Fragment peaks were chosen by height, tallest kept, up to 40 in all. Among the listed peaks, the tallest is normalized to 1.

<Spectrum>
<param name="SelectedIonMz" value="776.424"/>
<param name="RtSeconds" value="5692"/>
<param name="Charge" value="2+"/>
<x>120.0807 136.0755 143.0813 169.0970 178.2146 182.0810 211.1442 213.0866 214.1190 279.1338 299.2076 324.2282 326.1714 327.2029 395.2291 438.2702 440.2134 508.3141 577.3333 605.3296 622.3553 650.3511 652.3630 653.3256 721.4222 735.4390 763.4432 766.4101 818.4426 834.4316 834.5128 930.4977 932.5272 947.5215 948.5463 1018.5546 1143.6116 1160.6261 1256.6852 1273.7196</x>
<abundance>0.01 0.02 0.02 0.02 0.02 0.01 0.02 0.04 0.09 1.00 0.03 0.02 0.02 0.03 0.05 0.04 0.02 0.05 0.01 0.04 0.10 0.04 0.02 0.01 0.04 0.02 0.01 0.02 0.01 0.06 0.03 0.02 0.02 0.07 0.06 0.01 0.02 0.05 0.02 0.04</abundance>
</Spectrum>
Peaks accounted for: y1 (182.0810); y2 (279.1338); b2 (143.0813); b3 (214.1190); b4 (327.2029); b8 (721.4222); b9 (834.5128); b10 (948.5463); b12 (1160.6261); b13 (1273.7196); b12-NH3 (1143.6116); b13-NH3 (1256.6852); a4 (299.2076); LP internal (211.1442); PD internal (213.0866); PIL internal (324.2282); PDI internal (326.1714); LPSP internal (395.2291); PILN internal (438.2702); LNPD internal (440.2134); PSPIL internal (508.3141); PSPILN internal (622.3553); PILNPD internal (650.3511); Y immonium (136.0755)
Matches: {"AAALPSPILNPDIPY": "very strong"}
Chemical formula: C73H114N16O21 | Bonds covered: 9 of 14 | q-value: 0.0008 | Observed mass: 1550.833 Da | Order taken from the database: P5-I8, P11-D12

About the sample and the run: Sampled organism(s): Homo sapiens. Sample details: extract: HLA-I bound peptides (immunoprecipitation). Which protease was used? None; the peptides were measured undigested. Fragmentation: HCD; instrument: Orbitrap Fusion Lumos.